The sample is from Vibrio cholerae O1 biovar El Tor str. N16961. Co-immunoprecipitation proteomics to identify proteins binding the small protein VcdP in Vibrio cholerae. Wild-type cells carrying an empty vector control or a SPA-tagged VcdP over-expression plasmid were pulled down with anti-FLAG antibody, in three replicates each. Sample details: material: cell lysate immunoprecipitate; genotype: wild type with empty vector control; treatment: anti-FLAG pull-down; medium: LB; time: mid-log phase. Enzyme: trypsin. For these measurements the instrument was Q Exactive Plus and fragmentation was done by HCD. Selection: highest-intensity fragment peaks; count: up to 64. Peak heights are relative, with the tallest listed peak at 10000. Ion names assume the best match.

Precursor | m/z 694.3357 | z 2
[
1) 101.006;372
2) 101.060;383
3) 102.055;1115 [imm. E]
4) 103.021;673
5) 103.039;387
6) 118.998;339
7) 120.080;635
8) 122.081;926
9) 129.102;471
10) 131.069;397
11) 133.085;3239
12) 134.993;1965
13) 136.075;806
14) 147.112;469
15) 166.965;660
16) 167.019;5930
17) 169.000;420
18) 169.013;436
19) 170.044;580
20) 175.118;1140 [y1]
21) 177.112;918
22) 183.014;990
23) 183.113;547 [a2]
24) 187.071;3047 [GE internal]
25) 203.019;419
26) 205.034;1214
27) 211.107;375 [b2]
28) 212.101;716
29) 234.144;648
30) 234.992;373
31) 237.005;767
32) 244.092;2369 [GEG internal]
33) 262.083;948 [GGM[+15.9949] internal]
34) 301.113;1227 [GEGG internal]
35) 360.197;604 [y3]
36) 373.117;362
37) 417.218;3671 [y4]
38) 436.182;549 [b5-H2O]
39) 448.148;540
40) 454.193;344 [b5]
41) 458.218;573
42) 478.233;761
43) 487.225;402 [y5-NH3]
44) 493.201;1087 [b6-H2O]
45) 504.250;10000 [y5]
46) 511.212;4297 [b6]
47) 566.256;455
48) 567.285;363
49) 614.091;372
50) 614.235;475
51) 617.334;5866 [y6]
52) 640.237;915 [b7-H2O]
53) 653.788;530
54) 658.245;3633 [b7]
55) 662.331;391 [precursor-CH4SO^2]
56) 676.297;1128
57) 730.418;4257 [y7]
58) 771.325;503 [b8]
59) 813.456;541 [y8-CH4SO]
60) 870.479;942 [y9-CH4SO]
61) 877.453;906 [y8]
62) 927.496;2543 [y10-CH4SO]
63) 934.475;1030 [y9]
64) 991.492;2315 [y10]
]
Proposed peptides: {"[-17.0265]-QVGEGGM[+15.9949]LLSGGQR": "high"}
Mods: cyclisation to pyroglutamate on the N-terminus and oxidation on M7; Chemical formula: C56H94N18O21S; Calculated monoisotopic mass: 1386.6562 Da; Error: +0.5 ppm; Protein: Toxin secretion ATP-binding protein (VC_A1084, Q9KKL9); Measured neutral mass: 1386.657 Da